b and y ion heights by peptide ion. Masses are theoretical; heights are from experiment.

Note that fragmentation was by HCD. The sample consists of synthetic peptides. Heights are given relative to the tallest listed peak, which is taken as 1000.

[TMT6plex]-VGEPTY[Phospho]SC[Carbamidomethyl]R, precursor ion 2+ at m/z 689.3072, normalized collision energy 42
* 175.119 <680> "y1"
* 329.239 <560> "b1"
* 335.150 <150> "y2"
* 386.260 <350> "b2"
* 422.182 <160> "y3"
* 432.160 <30> "y6++"
* 515.303 <1000> "b3"
* 612.355 <60> "b4"
* 665.211 <70> "y4"
* 713.403 <230> "b5"
* 863.312 <540> "y6"
* 956.433 <60> "b6"
* 1043.465 <30> "b7"
* 1049.376 <250> "y8"
* 1203.495 <110> "b8"

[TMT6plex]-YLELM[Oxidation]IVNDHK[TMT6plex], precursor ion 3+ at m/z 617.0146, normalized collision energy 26
* 257.171 <500> "y2++"
* 371.706 <500> "y4++"
* 376.276 <500> "y1"
* 421.240 <500> "y5++"
* 513.335 <500> "y2"
* 628.362 <250> "y3"
* 635.360 <250> "b3"
* 742.405 <1000> "y4"
* 748.444 <500> "b4"
* 841.473 <250> "y5"
* 895.480 <750> "b5"
* 1008.564 <500> "b6"

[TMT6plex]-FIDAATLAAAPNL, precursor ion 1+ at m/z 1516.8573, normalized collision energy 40
* 246.145 <20> "y2"
* 343.198 <40> "y3"
* 377.239 <480> "b1"
* 490.323 <190> "b2"
* 605.350 <1000> "b3"
* 676.387 <410> "b4"
* 747.424 <390> "b5"
* 848.472 <270> "b6"
* 961.556 <70> "b7"
* 1032.593 <70> "b8"

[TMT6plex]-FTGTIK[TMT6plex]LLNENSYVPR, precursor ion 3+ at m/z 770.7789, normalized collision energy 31
* 175.119 <308> "y1"
* 272.172 <1000> "y2"
* 371.240 <192> "y3"
* 377.239 <654> "b1"
* 478.286 <231> "b2"
* 534.303 <154> "y4"
* 535.308 <115> "b3"
* 553.852 <1000> "b6++"
* 610.394 <1000> "b7++"
* 621.336 <346> "y5"
* 636.355 <192> "b4"
* 666.936 <885> "b8++"
* 723.958 <461> "b9++"
* 735.378 <385> "y6"
* 749.440 <154> "b5"
* 781.449 <269> "y11++"
* 788.479 <539> "b10++"
* 837.991 <77> "y12++"
* 845.501 <192> "b11++"
* 864.421 <115> "y7"
* 888.514 <77> "y13++"
* 889.017 <423> "b12++"
* 917.025 <192> "y14++"
* 967.549 <385> "y15++"
* 970.548 <385> "b13++"
* 978.464 <269> "y8"
* 1020.083 <385> "b14++"
* 1068.609 <154> "b15++"
* 1091.548 <154> "y9"
* 1204.632 <77> "y10"

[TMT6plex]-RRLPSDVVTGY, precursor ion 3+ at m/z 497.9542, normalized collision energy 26
* 182.081 <380> "y1"
* 239.103 <310> "y2"
* 340.150 <90> "y3"
* 477.788 <410> "b6++"
* 527.322 <330> "b7++"
* 576.856 <710> "b8++"
* 627.380 <490> "b9++"
* 655.891 <1000> "b10++"

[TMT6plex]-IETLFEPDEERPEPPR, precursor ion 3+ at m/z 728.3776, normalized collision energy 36
* 175.119 <330> "y1"
* 272.172 <40> "y2"
* 298.164 <30> "y5++"
* 343.254 <200> "b1"
* 369.224 <1000> "y3"
* 376.214 <220> "y6++"
* 440.735 <370> "y7++"
* 472.297 <220> "b2"
* 498.267 <20> "y4"
* 505.257 <630> "y8++"
* 562.770 <20> "y9++"
* 573.345 <320> "b3"
* 595.320 <390> "y5"
* 611.297 <700> "y10++"
* 675.818 <30> "y11++"
* 686.429 <520> "b4"
* 749.352 <60> "y12++"
* 751.421 <30> "y6"
* 794.906 <110> "b11++"
* 805.894 <60> "y13++"
* 833.497 <350> "b5"
* 843.433 <40> "b12++"
* 856.418 <140> "y14++"
* 880.464 <20> "y7"
* 907.954 <520> "b13++"
* 920.939 <200> "y15++"
* 956.481 <30> "b14++"
* 962.540 <520> "b6"
* 1005.007 <100> "b15++"
* 1009.506 <40> "y8"
* 1174.619 <170> "b8"
* 1221.586 <50> "y10"
* 1303.662 <50> "b9"
* 1432.704 <30> "b10"

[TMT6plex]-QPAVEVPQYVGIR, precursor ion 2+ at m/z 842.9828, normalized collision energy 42
* 175.119 <370> "y1"
* 288.203 <30> "y2"
* 345.224 <110> "y3"
* 358.229 <1000> "b1"
* 444.293 <70> "y4"
* 455.282 <60> "b2"
* 526.319 <170> "b3"
* 607.356 <60> "y5"
* 625.387 <120> "b4"
* 735.415 <20> "y6"
* 754.430 <340> "b5"
* 832.468 <290> "y7"
* 853.498 <160> "b6"
* 931.536 <180> "y8"
* 1060.579 <70> "y9"
* 1078.609 <20> "b8"
* 1159.647 <50> "y10"
* 1230.684 <30> "y11"
* 1327.737 <310> "y12"
* 1510.847 <10> "b12"